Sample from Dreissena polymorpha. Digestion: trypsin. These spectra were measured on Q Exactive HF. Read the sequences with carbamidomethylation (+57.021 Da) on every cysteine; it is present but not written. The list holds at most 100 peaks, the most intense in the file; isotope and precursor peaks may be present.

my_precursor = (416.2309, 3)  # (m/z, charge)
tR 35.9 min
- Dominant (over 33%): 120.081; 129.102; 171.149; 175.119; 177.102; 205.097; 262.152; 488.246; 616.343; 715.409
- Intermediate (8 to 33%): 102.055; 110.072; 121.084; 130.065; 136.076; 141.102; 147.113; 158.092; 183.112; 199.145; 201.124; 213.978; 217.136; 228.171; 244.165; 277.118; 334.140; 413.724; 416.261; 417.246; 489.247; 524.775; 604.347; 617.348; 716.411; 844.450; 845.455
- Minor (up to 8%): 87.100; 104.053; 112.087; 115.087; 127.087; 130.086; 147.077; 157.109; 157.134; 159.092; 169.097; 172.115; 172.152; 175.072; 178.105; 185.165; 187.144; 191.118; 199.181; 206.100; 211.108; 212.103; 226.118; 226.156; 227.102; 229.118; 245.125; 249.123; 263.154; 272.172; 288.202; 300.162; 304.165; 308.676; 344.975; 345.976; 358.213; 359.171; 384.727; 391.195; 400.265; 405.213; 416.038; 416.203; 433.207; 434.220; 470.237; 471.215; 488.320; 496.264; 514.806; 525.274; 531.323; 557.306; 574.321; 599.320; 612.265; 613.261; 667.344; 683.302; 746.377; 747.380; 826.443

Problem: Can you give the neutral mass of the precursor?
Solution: A neutral mass of 1245.671 Da follows from (m/z − 1.00728) × 3.

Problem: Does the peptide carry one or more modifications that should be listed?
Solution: No modifications to list.

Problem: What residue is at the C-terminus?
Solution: Arginine, written R.

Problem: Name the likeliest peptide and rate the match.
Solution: VVGFEVKPESR
Confidence in the match: 0.99

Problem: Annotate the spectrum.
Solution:
175.12 → y1
262.15 → y2
391.20 → y3
488.25 → y4
616.34 → y5
308.68 → y5 2+
715.41 → y6
358.21 → y6 2+
844.45 → y7
496.26 → y8 2+
524.78 → y9 2+
199.15 → b2
157.11 → y1-H2O
158.09 → y1-NH3
245.13 → y2-NH3
470.24 → y4-H2O
471.22 → y4-NH3
599.32 → y5-NH3
300.16 → y5-NH3 2+
826.44 → y7-H2O
413.72 → y7-H2O 2+
171.15 → a2
228.17 → a3
177.10 → int(GF-CO)
201.12 → int(EV-CO)
205.10 → int(GF)
211.11 → int(EV-H2O)
226.16 → int(KP)
227.10 → int(PE)
229.12 → int(EV)
249.12 → int(FE-CO)
277.12 → int(FE)
304.17 → int(VGF)
334.14 → int(GFE)
433.21 → int(VGFE)
102.06 → Imm-E
112.09 → Imm-R-NH3
120.08 → Imm-F
121.08 → Imm-F isotope
172.15 → a2 isotope
178.11 → int(GF-CO) isotope
206.10 → int(GF) isotope
263.15 → y2 isotope
489.25 → y4 isotope
525.27 → y9 2+ isotope
617.35 → y5 isotope
716.41 → y6 isotope
845.46 → y7 isotope

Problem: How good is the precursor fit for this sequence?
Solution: -0.7 ppm, based on a calculated m/z of 416.2312.

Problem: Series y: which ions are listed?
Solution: y1, y2, y3, y4, y5, y6, y7, y8 and y9.